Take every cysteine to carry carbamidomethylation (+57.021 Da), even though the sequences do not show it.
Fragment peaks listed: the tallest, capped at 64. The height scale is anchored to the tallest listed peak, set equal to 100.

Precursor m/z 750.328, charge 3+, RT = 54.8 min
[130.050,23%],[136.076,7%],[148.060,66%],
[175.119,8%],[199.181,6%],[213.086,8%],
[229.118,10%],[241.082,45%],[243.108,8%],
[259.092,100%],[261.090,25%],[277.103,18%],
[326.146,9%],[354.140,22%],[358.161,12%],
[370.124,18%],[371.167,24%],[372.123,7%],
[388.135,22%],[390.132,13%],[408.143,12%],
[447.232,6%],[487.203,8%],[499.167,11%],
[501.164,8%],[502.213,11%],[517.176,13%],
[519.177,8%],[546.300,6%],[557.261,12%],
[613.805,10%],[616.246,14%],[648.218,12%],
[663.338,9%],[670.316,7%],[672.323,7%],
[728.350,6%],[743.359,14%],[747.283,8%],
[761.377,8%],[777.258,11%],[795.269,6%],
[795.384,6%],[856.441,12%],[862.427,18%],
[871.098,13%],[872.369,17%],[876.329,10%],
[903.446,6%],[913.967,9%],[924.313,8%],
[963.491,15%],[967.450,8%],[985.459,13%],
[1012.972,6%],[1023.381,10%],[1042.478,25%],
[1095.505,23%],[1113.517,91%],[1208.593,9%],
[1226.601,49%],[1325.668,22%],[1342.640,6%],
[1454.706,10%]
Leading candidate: GAGGQPTTSDLGAIVEEEEMEE
ID confidence: firm
Runners-up: nothing close
Mods: none; Monoisotopic mass: 2247.9689 Da; Explained intensity: 70%; Cleavages seen: 13 of 21; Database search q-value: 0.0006; Taxon: Caenorhabditis elegans; Order not shown by the fragments: G1-G4, P6-T8, S9-D10
Fragment annotation: y1-H2O+ = 130.050; y1+ = 148.060; int. DL = 229.118; b4+ = 243.108; y2-H2O+ = 259.092; int. EM = 261.090; y2+ = 277.103; b5-NH3+ = 354.140; int. VEE = 358.161; int. EEE-H2O = 370.124; b5+ = 371.167; int. EEE = 388.135; y3-H2O+ = 390.132; y3+ = 408.143; int. VEEE = 487.203; int. PTTSD = 502.213; int. EEEE = 517.176; y4-H2O+ = 519.177; y5-H2O+ = 648.218; b8+ = 670.316; y6-H2O+ = 777.258; y6+ = 795.269; b10+ = 872.369; y7+ = 924.313; b11-H2O+ = 967.450; b11+ = 985.459; y8+ = 1023.381; b12+ = 1042.478; b13-H2O+ = 1095.505; b13+ = 1113.517; b14-H2O+ = 1208.593; b14+ = 1226.601; b15+ = 1325.668; b16+ = 1454.706

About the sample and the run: In terms of species, the sample is from Caenorhabditis elegans. Recorded for this sample: treatment: BS3 cross-linking; dose: 0.5 mM BS3; extract: in-gel trypsin digest of cross-linked bands. Digest: trypsin. Data acquired on Orbitrap Ascend.